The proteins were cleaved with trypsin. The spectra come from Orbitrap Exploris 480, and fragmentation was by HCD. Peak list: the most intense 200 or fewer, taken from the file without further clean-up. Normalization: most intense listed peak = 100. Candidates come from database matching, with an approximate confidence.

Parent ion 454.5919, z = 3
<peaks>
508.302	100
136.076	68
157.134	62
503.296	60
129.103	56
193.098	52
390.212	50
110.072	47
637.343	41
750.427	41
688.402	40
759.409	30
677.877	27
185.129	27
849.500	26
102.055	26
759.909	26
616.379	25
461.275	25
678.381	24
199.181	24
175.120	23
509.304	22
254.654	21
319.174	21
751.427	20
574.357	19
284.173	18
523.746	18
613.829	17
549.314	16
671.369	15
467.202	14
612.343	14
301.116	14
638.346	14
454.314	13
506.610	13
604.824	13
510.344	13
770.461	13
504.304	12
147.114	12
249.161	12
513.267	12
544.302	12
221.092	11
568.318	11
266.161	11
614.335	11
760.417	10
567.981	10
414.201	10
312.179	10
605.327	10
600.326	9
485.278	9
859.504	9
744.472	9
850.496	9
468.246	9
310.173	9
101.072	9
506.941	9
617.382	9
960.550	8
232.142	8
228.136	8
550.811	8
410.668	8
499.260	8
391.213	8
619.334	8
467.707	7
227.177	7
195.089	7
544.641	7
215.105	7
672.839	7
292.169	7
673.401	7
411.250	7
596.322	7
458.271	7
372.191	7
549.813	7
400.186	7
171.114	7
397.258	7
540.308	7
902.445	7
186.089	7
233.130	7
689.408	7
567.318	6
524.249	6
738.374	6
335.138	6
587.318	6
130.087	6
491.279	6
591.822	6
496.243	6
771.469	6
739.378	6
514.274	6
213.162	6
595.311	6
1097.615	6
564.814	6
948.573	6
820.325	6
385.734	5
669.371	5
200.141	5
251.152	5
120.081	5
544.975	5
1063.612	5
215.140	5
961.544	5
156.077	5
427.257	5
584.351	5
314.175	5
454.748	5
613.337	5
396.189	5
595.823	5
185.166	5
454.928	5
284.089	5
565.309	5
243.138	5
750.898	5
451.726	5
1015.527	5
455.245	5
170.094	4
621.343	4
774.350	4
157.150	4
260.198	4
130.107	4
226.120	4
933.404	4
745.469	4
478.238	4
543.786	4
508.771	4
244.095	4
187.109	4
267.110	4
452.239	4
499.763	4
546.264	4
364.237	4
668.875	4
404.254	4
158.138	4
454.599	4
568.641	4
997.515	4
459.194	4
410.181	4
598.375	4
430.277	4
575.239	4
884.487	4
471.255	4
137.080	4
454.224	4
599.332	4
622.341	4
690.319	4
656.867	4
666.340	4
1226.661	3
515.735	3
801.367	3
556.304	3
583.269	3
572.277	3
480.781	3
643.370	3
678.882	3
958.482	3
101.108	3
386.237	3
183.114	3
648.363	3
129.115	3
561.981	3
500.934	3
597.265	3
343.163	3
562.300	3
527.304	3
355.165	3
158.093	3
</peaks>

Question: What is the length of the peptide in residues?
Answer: Number of residues: 12.

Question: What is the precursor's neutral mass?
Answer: 1360.754 Da [(m/z − 1.00728) × 3].

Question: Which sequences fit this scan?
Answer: LGQDVVIEPVHR
Certainty: 99%

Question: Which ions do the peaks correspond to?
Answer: 101.072: Imm-Q | 102.055: Imm-E | 110.072: Imm-H | 129.115: Imm-R | 158.093: y1-NH3 | 171.114: b2 | 175.120: y1 | 254.654: y4(2+) | 301.116: GQD internal | 310.173: y5-H2O(2+) | 312.179: y2 | 314.175: DVV internal | 319.174: y5(2+) | 343.163: QDV internal | 396.189: b4-H2O | 400.186: GQDV internal | 411.250: y3 | 414.201: b4 | 427.257: DVVI internal | 491.279: y4-NH3 | 496.243: b5-NH3 | 508.302: y4 | 509.304: y4 M+1 | 513.267: b5 | 514.274: b5 M+1 | 587.318: y10-H2O(2+) | 595.311: b6-NH3 | 596.322: y10(2+) | 612.343: b6 | 619.334: y5-H2O | 637.343: y5 | 638.346: y5 M+1 | 750.427: y6 | 751.427: y6 M+1 | 849.500: y7 | 850.496: y7 M+1 | 948.573: y8 | 1063.612: y9
Another precursor seems to contribute: LALYKEHTDKLLASGR, charge 4, m/z 454.51; its peaks: 185.129: b2 | 232.142: y2 | 390.212: y4 | 461.275: b4 | 503.296: y5 | 616.379: y6 | 744.472: y7 | 859.504: y8 | 960.550: y9 | 1097.615: y10 | 1226.661: y11